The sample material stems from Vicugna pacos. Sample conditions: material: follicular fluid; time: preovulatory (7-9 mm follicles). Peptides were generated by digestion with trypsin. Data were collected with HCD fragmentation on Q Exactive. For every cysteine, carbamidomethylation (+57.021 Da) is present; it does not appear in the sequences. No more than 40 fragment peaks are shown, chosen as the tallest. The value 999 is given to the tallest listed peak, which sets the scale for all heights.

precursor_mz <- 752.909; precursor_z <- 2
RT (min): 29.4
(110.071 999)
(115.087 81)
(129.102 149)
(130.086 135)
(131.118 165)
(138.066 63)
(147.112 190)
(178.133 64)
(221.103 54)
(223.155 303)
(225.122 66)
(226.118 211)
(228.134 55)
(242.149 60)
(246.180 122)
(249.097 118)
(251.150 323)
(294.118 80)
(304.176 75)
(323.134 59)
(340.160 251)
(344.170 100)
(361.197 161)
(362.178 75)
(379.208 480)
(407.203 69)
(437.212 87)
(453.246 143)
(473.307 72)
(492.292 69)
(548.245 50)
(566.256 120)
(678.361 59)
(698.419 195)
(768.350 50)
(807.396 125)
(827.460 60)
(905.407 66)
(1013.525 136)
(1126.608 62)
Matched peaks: 110.071: imm H; 379.208: b3; 251.150: int(HL); 223.155: int(HL-CO); 340.160: int(PQN); 226.118: int(PQ); 698.419: y6; 147.112: y1; 361.197: b3-H2O; 129.102: y1-H2O; 453.246: int(PQNL); 1013.525: y9; 130.086: y1-NH3; 807.396: b7; 246.180: y2; 437.212: int(HLAD); 362.178: b3-NH3; 473.307: y4; 492.292: b4; 225.122: b2-NH3; 1126.608: y10; 827.460: y7; 242.149: b2; 678.361: b6; 228.134: int(NL)
Leading candidate: LQHLADEPQNLVK (confidence 0.99)
Theoretical neutral mass: 1503.8045 Da
Matched intensity: 79%
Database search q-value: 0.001
From protein: Albumin (ALB, A0A6I9IHM8)
Position in protein: 400-412
Protein's organism: Vicugna pacos
Observed mass: 1503.803 Da